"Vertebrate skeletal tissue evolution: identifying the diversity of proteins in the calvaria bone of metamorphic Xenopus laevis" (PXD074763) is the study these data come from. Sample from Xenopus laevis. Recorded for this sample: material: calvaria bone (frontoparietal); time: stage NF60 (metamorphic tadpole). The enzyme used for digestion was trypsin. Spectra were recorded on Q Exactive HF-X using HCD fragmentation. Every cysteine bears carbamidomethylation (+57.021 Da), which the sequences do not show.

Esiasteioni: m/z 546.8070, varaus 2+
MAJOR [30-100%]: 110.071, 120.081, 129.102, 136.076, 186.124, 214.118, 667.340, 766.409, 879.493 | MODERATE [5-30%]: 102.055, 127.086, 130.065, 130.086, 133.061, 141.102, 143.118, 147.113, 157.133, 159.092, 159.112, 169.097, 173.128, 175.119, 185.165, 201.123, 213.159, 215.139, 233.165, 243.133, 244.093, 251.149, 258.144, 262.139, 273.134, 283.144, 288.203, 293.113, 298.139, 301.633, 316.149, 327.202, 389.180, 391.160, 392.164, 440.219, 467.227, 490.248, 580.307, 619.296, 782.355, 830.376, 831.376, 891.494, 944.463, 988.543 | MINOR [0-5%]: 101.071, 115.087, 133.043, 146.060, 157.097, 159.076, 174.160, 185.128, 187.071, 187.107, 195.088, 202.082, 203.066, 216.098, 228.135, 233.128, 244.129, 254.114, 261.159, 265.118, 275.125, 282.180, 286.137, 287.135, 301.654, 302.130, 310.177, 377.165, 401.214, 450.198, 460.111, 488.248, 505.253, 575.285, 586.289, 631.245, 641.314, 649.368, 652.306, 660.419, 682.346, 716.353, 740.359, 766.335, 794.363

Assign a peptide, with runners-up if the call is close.
NVLVSLYER (confidence 99%)

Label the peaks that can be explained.
102.055 (imm(E)), 136.076 (imm(Y)), 175.119 (y1), 186.124 (a2), 214.118 (b2), 287.135 (y2-NH3), 310.177 (b3-NH3), 327.202 (b3), 450.198 (y3-NH3), 467.227 (y3), 580.307 (y4), 667.340 (y5), 766.409 (y6), 879.493 (y7)